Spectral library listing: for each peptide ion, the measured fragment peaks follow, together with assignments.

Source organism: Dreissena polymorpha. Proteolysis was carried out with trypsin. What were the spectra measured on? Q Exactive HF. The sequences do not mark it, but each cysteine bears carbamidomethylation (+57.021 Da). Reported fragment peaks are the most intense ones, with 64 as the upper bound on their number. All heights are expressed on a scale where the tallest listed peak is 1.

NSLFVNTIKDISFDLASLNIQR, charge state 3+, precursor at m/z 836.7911
173.129 (0.16) int. SL-CO
174.087 (0.08) a2
175.119 (0.33) y1
186.088 (0.05)
201.123 (0.21) int. SL
202.083 (0.32) b2
207.113 (0.08) int. SF-CO
215.139 (0.07) int. TI
229.118 (0.14) int. DI
233.164 (0.05) int. LF-CO
235.107 (0.06) int. SF
261.159 (0.06) int. LF
286.151 (0.05) y2-NH3
287.171 (0.06) a3
297.156 (0.28) b3-H2O
298.137 (0.11) b3-NH3
303.177 (0.16) y2
315.167 (0.72) b3
350.135 (0.08) int. SFD
387.172 (0.06)
390.149 (0.14)
410.236 (0.06)
416.258 (0.08) y3
444.284 (0.06)
462.235 (0.22) b4
463.226 (0.06)
513.281 (0.05) y4-NH3
530.301 (0.40) y4
561.306 (0.05) b5
572.299 (0.05)
580.346 (0.09)
605.360 (0.07)
643.386 (0.25) y5
671.371 (0.07)
706.333 (0.07)
729.406 (0.09)
730.421 (1.00) y6
759.362 (0.06) b7-NH3
784.446 (0.06) y7-NH3
801.455 (0.96) y7
819.434 (0.16)
887.471 (0.06)
914.544 (0.42) y8
915.531 (0.17)
920.465 (0.06)
964.505 (0.06)
1003.533 (0.06)
1029.578 (0.38) y9
1030.559 (0.09)
1034.516 (0.07)
1035.522 (0.07)
1097.604 (0.07) y19 2+
1132.594 (0.19) b10
1176.632 (0.18) y10
1178.621 (0.06)
1245.675 (0.09) b11
1263.668 (0.37) y11
1280.657 (0.07)
1376.748 (0.08) y12
1491.788 (0.17) y13
1492.750 (0.06)
1619.874 (0.07) y14
1620.885 (0.07) y14 isotope
1621.855 (0.07)
Est. probability: 99%